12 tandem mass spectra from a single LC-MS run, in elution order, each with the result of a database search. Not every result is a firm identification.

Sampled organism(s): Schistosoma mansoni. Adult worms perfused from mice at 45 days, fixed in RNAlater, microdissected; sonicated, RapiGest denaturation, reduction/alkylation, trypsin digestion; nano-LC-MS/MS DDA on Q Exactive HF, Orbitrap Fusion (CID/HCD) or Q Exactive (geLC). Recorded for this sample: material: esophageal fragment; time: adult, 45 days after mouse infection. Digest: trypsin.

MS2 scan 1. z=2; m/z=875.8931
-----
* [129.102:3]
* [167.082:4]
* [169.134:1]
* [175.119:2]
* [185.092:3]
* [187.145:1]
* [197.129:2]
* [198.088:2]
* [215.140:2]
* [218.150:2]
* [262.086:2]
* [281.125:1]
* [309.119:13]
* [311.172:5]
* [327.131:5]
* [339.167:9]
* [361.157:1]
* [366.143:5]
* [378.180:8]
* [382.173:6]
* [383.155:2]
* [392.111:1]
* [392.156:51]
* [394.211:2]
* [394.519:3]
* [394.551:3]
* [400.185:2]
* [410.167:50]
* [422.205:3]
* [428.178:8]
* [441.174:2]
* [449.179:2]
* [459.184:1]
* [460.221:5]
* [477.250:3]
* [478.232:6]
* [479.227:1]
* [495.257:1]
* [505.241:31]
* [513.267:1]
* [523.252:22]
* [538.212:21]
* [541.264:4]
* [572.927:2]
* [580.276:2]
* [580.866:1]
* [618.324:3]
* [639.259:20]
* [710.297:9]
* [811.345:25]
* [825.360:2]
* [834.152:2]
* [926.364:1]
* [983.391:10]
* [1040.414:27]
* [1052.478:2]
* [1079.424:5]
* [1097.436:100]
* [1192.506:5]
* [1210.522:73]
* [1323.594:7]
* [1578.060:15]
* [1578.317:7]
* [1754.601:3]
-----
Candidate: N(-nh3)GATTIIGGGDTATC(cam)C(cam)AK
Confidence in the match: 70%
Ion assignments: 218.150 (y2), 378.180 (y3), 538.212 (y4), 639.259 (y5), 710.297 (y6), 811.345 (y7), 926.364 (y8), 983.391 (y9), 1040.414 (y10), 1097.436 (y11), 1210.522 (y12), 1323.594 (y13), 327.131 (b4), 428.178 (b5), 541.264 (b6), 129.102 (y1-H2O), 361.157 (y3-NH3), 1079.424 (y11-H2O), 1192.506 (y12-H2O), 309.119 (b4-H2O), 410.167 (b5-H2O), 523.252 (b6-H2O), 198.088 (a3), 400.185 (a5), 513.267 (a6), 187.145 (internal TI-CO), 197.129 (internal TI-H2O), 215.140 (internal TI), 262.086 (internal TC(cam))

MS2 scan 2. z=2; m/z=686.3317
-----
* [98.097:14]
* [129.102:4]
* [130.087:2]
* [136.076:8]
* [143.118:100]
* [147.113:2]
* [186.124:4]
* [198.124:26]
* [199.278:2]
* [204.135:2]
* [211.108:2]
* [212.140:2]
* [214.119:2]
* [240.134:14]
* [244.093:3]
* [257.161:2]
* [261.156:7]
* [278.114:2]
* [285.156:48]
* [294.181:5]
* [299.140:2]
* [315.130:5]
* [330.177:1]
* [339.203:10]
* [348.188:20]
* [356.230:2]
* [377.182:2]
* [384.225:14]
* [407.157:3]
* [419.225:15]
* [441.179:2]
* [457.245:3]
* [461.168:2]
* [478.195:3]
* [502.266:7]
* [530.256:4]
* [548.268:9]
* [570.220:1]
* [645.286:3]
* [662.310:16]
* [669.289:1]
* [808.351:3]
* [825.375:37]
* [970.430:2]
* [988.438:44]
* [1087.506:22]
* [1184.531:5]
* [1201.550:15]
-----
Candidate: (cam)-INVYYNEASGGK
Confidence in the match: 85%
Ion assignments: 147.113 (y1), 204.135 (y2), 261.156 (y3), 348.188 (y4), 419.225 (y5), 548.268 (y6), 662.310 (y7), 825.375 (y8), 988.438 (y9), 1087.506 (y10), 1201.550 (y11), 285.156 (b2), 384.225 (b3), 129.102 (y1-H2O), 130.087 (y1-NH3), 186.124 (y2-H2O), 330.177 (y4-H2O), 645.286 (y7-NH3), 808.351 (y8-NH3), 970.430 (y9-H2O), 1184.531 (y11-NH3), 530.256 (b4-NH3), 143.118 (a1), 257.161 (a2), 356.230 (a3), 214.119 (internal NV), 244.093 (internal NE), 278.114 (internal YN), 315.130 (internal NEA), 377.182 (internal NVY), 407.157 (internal YNE), 441.179 (internal YYN), 478.195 (internal YNEA), 570.220 (internal YYNE), 136.076 (immonium Y)

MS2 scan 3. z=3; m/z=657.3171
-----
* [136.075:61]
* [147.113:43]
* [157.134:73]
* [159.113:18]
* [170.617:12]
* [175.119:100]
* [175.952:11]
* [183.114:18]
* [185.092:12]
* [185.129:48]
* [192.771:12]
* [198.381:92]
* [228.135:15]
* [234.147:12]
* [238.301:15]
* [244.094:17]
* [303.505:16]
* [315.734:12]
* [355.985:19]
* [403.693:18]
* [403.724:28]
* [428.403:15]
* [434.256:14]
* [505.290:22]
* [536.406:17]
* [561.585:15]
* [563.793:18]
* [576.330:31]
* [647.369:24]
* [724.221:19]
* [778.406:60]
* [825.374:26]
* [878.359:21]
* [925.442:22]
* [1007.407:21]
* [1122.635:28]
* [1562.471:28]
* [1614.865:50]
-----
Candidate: LAEQAERYDDMAAAMKR selected as M+1
Confidence in the match: 90%
Ion assignments: 175.119 (y1), 434.256 (y3), 505.290 (y4), 576.330 (y5), 647.369 (y6), 778.406 (y7), 185.129 (b2), 157.134 (a2), 136.075 (immonium Y)

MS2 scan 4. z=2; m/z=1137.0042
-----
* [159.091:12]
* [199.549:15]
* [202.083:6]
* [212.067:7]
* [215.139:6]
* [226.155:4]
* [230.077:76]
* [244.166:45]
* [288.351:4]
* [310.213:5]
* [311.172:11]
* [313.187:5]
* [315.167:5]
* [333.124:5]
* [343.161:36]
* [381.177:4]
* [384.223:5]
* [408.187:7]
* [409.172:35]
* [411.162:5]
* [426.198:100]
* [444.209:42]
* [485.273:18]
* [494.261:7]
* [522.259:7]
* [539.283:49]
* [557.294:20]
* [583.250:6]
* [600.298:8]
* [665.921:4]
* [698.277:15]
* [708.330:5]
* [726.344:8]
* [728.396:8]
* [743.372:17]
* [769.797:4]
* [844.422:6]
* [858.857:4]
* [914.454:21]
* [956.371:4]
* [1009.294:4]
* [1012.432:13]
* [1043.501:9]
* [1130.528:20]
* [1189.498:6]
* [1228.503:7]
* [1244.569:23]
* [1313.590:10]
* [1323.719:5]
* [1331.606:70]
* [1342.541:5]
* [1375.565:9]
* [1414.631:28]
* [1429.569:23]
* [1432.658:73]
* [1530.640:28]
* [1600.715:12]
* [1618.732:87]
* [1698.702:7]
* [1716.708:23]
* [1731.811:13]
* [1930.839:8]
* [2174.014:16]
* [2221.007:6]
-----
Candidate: DNLTLWTSNSEGEKDTAS(ph)PK
Confidence in the match: 99%
Ion assignments: 244.166 (y2), 411.162 (y3), 583.250 (y5), 698.277 (y6), 1012.432 (y9), 1228.503 (y11), 1342.541 (y12), 1429.569 (y13), 1530.640 (y14), 1716.708 (y15), 858.857 (y15^2), 1930.839 (y17), 230.077 (b2), 343.161 (b3), 444.209 (b4), 557.294 (b5), 743.372 (b6), 844.422 (b7), 226.155 (y2-H2O), 313.187 (y3-H3PO4), 384.223 (y4-H3PO4), 485.273 (y5-H3PO4), 600.298 (y6-H3PO4), 728.396 (y7-H3PO4), 914.454 (y9-H3PO4), 1043.501 (y10-H3PO4), 522.259 (y10-H3PO4^2), 1130.528 (y11-H3PO4), 1244.569 (y12-H3PO4), 1331.606 (y13-H3PO4), 1432.658 (y14-H3PO4), 1618.732 (y15-H3PO4), 1698.702 (y15-H2O), 1731.811 (y16-H3PO4), 212.067 (b2-H2O), 426.198 (b4-H2O), 539.283 (b5-H2O), 726.344 (b6-NH3), 202.083 (a2), 315.167 (a3), 215.139 (internal LT), 159.091 (immonium W)

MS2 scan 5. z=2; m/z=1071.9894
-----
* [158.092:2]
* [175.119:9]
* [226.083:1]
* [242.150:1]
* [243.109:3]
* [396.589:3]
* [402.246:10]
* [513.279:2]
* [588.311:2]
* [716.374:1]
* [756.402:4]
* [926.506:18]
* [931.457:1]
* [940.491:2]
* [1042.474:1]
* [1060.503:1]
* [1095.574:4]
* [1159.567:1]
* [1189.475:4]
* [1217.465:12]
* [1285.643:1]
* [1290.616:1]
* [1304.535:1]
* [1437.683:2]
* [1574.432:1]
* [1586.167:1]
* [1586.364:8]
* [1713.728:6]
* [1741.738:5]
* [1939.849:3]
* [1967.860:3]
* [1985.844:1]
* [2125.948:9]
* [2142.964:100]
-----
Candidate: NQNTC(cam)AFMVEPIQGEAGVR, carrying a sodium ion in place of a proton (+21.982 Da) at an undetermined site
Confidence in the match: 40%
Ion assignments: 175.119 (y1), 402.246 (y4), 588.311 (y6), 716.374 (y7), 926.506 (y9), 243.109 (b2), 1217.465 (b10), 1741.738 (b15), 158.092 (y1-NH3), 513.279 (y5-H2O), 1060.503 (y10-NH3), 1159.567 (y11-NH3), 1290.616 (y12-NH3), 1437.683 (y13-NH3), 226.083 (b2-NH3), 1189.475 (a10), 1713.728 (a15), 2142.964 (prec)

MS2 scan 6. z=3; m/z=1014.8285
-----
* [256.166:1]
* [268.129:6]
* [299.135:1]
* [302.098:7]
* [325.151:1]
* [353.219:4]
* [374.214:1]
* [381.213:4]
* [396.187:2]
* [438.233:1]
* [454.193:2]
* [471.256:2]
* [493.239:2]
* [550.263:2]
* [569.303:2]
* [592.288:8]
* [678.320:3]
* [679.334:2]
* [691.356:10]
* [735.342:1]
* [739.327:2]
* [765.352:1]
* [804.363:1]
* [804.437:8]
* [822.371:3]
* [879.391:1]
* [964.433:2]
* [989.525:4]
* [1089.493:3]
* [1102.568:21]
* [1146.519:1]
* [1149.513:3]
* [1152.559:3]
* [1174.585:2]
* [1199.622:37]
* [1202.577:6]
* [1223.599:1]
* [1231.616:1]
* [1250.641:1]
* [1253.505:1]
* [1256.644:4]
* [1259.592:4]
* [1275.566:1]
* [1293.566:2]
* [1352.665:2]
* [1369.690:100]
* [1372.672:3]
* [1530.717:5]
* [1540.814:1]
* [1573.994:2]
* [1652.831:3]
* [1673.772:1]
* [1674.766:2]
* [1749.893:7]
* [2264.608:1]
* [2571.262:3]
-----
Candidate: DGELGPP(ox)GPQGQSGPP(ox)GLP(ox)GPP(ox)GQIVSMQAR
Confidence in the match: 70%
Ion assignments: 374.214 (y3), 592.288 (y5), 691.356 (y6), 804.437 (y7), 989.525 (y9), 1102.568 (y10), 1199.622 (y11), 1256.644 (y12), 1369.690 (y13), 1652.831 (y16), 1749.893 (y17), 2571.262 (y26), 302.098 (b3), 739.327 (b8), 964.433 (b10), 1149.513 (b12), 1293.566 (b14), 1673.772 (b18), 1352.665 (y13-NH3), 454.193 (b5-H2O), 1275.566 (b14-H2O), 268.129 (internal GPP(ox)), 299.135 (internal P(ox)GQ), 325.151 (internal GPP(ox)G), 381.213 (internal LGPP(ox)), 396.187 (internal P(ox)GPQ), 493.239 (internal PP(ox)GPQ), 550.263 (internal PP(ox)GPQG), 1674.766 (b18 13C)

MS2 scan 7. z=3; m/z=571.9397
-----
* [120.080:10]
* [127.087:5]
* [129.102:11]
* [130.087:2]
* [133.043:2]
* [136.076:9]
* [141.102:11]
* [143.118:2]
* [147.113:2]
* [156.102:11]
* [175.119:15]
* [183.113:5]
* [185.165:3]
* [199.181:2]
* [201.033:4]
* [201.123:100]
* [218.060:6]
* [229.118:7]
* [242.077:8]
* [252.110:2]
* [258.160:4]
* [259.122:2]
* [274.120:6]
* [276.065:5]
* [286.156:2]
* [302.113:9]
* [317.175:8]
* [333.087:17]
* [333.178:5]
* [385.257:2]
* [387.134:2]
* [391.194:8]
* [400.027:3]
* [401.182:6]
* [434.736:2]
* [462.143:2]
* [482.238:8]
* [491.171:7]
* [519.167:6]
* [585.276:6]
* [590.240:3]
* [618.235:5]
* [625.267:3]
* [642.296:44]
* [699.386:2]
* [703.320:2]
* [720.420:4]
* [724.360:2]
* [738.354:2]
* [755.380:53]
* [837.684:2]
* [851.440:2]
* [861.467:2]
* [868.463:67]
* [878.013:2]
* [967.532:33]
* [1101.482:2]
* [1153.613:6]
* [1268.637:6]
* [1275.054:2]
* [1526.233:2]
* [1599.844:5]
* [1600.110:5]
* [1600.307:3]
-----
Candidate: DIGC(cam)DWVILGH(cam)SER
Confidence in the match: 75%
Ion assignments: 175.119 (y1), 391.194 (y3), 585.276 (y4), 642.296 (y5), 755.380 (y6), 868.463 (y7), 434.736 (y7^2), 967.532 (y8), 1153.613 (y9), 1268.637 (y10), 229.118 (b2), 625.267 (y5-NH3), 738.354 (y6-NH3), 851.440 (y7-NH3), 201.123 (a2), 218.060 (internal GC(cam)), 252.110 (internal GH(cam)), 258.160 (internal WV-CO), 274.120 (internal DW-CO), 276.065 (internal C(cam)D), 286.156 (internal WV), 302.113 (internal DW), 333.087 (internal GC(cam)D), 401.182 (internal DWV), 462.143 (internal C(cam)DW), 519.167 (internal GC(cam)DW), 133.043 (immonium C(cam))

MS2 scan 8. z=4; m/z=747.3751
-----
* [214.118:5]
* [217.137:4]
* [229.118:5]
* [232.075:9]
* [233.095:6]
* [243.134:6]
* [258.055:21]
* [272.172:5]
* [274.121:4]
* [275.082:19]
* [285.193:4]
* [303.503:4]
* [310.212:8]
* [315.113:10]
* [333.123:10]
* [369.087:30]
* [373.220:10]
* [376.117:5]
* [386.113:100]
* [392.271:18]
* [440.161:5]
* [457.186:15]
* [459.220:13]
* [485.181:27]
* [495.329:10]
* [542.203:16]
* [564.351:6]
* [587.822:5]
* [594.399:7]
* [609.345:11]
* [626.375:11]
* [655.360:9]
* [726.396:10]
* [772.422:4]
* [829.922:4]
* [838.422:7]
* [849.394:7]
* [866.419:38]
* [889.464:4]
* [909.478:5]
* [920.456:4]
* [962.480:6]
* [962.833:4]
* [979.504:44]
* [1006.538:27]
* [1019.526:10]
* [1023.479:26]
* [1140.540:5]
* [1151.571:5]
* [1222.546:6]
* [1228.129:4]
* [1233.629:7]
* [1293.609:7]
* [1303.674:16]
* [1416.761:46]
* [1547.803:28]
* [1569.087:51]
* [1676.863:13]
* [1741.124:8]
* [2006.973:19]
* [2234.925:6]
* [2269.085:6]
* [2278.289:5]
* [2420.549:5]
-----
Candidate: C(cam)NQ(-nh3)VGKPVIC(cam)ATQMLESMTTKPRPTR
Confidence in the match: 65%
Alternative assignments: C(cam)N(-nh3)QVGKPVIC(cam)ATQMLESMTTKPRPTR (prob. 10%)
Too few site-determining ions to place the modification firmly.
Ion assignments, assuming the first: 373.220 (y3), 626.375 (y5), 587.822 (y10^2), 1303.674 (y11), 1416.761 (y12), 1547.803 (y13), 275.082 (b2), 386.113 (b3), 485.181 (b4), 542.203 (b5), 866.419 (b8), 979.504 (b9), 609.345 (y5-NH3), 829.922 (y14-NH3^2), 258.055 (b2-NH3), 369.087 (b3-NH3), 849.394 (b8-NH3), 962.480 (b9-NH3), 1293.609 (b12-H2O), 457.186 (a4), 838.422 (a8), 232.075 (internal C(cam)A), 233.095 (internal MT), 243.134 (internal LE), 274.121 (internal IC(cam)), 285.193 (internal VGK), 310.212 (internal PVI), 315.113 (internal C(cam)AT-H2O), 333.123 (internal C(cam)AT)

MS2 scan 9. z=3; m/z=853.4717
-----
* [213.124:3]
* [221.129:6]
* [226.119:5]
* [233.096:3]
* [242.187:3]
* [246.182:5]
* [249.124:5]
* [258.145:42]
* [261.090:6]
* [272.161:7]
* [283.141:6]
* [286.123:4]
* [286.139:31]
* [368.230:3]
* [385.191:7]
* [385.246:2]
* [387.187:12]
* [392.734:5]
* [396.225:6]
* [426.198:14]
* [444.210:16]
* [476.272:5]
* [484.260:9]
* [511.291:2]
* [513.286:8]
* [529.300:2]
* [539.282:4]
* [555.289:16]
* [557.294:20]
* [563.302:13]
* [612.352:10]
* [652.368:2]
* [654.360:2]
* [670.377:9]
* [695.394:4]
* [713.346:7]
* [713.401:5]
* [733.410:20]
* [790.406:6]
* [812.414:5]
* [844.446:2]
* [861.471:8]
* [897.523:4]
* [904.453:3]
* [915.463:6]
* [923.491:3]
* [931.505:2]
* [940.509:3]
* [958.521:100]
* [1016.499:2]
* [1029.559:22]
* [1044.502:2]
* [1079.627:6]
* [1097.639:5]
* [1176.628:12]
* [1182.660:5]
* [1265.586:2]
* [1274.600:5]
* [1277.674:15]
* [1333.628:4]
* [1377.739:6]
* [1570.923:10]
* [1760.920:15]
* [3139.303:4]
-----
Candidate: (cam)-VETGIIKPGMVVTFAPQGLSTEVK
Confidence in the match: 75%
Ion assignments: 246.182 (y2), 476.272 (y4), 563.302 (y5), 733.410 (y7), 861.471 (y8), 958.521 (y9), 1029.559 (y10), 1176.628 (y11), 1277.674 (y12), 1760.920 (y17), 286.139 (b2), 387.187 (b3), 444.210 (b4), 557.294 (b5), 670.377 (b6), 1182.660 (b11), 844.446 (y8-NH3), 940.509 (y9-H2O), 426.198 (b4-H2O), 539.282 (b5-H2O), 652.368 (b6-H2O), 258.145 (a2), 529.300 (a5), 221.129 (internal TF-CO), 226.119 (internal PQ), 242.187 (internal IK), 249.124 (internal TF), 272.161 (internal TGI), 283.141 (internal PQG), 286.123 (internal PGM), 385.191 (internal PGMV), 385.246 (internal TGII), 396.225 (internal PQGL), 484.260 (internal PGMVV)

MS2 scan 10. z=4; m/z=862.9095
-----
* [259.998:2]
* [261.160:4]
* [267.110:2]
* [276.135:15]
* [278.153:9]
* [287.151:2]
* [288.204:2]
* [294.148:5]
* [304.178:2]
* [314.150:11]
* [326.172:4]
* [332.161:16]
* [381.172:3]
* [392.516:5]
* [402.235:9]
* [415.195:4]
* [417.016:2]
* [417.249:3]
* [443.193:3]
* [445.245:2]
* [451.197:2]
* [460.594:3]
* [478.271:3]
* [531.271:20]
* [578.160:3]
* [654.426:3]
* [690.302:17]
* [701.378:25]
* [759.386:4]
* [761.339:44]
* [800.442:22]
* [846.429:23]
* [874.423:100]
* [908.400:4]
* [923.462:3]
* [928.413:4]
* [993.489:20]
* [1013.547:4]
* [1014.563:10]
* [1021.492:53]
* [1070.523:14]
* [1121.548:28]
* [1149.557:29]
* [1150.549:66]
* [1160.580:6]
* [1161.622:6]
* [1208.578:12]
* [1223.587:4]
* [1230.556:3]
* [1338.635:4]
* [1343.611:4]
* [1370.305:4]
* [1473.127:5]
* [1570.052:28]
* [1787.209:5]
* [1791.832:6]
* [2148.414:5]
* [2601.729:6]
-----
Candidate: no confident match

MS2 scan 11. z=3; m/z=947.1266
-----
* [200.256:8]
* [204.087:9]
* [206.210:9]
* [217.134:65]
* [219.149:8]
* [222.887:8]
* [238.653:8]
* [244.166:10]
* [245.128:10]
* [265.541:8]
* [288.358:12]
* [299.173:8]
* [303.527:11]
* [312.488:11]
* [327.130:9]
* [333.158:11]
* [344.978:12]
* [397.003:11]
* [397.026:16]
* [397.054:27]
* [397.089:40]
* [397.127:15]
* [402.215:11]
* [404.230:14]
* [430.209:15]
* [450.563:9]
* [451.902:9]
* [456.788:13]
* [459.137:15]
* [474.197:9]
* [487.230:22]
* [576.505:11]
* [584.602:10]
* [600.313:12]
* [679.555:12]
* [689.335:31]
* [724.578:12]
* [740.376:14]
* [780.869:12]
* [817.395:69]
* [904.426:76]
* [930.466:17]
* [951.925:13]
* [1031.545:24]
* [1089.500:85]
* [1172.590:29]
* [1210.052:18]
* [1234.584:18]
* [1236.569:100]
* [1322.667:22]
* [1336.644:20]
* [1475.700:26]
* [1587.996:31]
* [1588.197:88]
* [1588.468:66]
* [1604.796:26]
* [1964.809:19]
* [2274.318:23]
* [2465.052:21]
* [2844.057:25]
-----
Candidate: (cam)-AGPFGQLFRPDNFVFGQSGAGNNWAK
Confidence in the match: 35%
Ion assignments: 404.230 (y3), 689.335 (y6), 817.395 (y8), 904.426 (y9), 1089.500 (y11), 1236.569 (y12), 430.209 (b4), 487.230 (b5), 1031.545 (b9), 1210.052 (b23-NH3^2), 402.215 (a4), 299.173 (internal GQL), 327.130 (internal PDN), 333.158 (internal FGQ), 474.197 (internal PDNF)

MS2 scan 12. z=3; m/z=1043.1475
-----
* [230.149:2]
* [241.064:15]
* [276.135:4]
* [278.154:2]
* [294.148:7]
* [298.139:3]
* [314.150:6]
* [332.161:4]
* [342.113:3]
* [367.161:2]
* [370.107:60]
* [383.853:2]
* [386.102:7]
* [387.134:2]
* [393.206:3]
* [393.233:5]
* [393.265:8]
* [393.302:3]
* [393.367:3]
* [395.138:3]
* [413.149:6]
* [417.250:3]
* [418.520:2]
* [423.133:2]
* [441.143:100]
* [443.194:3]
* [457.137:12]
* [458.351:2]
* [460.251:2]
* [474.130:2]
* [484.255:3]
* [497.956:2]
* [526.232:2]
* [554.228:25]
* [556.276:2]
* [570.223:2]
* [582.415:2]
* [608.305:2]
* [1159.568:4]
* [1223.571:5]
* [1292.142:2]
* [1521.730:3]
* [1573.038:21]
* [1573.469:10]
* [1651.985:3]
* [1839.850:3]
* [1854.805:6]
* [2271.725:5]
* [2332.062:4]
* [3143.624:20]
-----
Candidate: C(pyrocam)PEALFQPSFLGMESAGVHETTFNSIM(ox)K
Confidence in the match: 40%
Ion assignments: 294.148 (y2), 608.305 (y5), 1223.571 (y10), 241.064 (b2), 370.107 (b3), 441.143 (b4), 554.228 (b5), 230.149 (y2-CH4SO), 276.135 (y2-H2O), 1159.568 (y10-CH4SO), 423.133 (b4-H2O), 342.113 (a3), 413.149 (a4), 526.232 (a5), 298.139 (internal PEA), 314.150 (internal PSF-H2O), 332.161 (internal PSF)